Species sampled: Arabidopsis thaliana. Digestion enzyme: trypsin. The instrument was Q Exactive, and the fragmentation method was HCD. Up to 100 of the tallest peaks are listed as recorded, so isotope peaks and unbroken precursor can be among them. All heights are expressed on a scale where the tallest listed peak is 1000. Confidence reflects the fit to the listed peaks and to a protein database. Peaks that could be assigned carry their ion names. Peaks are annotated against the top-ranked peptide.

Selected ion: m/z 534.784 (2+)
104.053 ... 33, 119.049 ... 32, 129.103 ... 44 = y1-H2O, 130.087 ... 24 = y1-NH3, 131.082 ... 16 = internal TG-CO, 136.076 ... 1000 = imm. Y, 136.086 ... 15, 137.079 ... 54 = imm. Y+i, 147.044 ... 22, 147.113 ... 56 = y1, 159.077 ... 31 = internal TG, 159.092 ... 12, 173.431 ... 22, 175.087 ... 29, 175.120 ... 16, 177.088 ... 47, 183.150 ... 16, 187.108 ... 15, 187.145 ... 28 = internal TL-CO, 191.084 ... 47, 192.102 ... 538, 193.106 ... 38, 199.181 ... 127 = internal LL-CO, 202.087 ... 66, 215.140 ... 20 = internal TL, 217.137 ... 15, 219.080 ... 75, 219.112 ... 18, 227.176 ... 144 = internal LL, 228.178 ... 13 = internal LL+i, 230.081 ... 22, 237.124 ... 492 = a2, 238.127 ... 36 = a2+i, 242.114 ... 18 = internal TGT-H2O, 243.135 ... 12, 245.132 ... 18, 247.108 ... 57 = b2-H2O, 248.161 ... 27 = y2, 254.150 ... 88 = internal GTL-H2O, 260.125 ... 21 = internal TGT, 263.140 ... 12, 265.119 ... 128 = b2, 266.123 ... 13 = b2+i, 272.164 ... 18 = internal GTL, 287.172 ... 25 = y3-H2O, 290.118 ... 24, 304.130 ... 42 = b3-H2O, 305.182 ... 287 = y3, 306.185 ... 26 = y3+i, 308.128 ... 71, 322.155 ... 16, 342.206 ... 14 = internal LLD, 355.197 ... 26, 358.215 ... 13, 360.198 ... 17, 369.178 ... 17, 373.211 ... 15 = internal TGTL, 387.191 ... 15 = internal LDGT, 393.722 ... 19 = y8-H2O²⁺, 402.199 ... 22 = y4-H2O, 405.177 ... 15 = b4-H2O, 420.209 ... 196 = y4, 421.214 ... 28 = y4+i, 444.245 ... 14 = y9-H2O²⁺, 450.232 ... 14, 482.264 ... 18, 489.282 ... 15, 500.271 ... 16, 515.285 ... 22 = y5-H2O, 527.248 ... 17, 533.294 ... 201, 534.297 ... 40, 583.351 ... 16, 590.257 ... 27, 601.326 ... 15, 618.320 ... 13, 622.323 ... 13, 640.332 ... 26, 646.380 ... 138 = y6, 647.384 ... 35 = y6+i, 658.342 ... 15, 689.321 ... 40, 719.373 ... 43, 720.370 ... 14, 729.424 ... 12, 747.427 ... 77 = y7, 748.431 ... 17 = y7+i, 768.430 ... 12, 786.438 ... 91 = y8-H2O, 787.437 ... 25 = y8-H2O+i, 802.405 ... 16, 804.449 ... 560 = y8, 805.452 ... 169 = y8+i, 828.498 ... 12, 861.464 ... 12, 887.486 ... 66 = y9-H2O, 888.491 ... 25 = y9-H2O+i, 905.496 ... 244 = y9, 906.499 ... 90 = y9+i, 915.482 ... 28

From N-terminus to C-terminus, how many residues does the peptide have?
Its length is 10 residues.

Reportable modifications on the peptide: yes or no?
No reportable modification.

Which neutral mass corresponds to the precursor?
In daltons, 1067.553, from (m/z − 1.00728) × 2.

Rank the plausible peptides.
YTGTLLDGTK
Confidence in the match: almost certain, 99%

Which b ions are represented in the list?
b2.

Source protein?
Peptidyl-prolyl cis-trans isomerase FKBP62 (FKBP62, Q38931), residues 64 to 73 (shared; other genes: 8).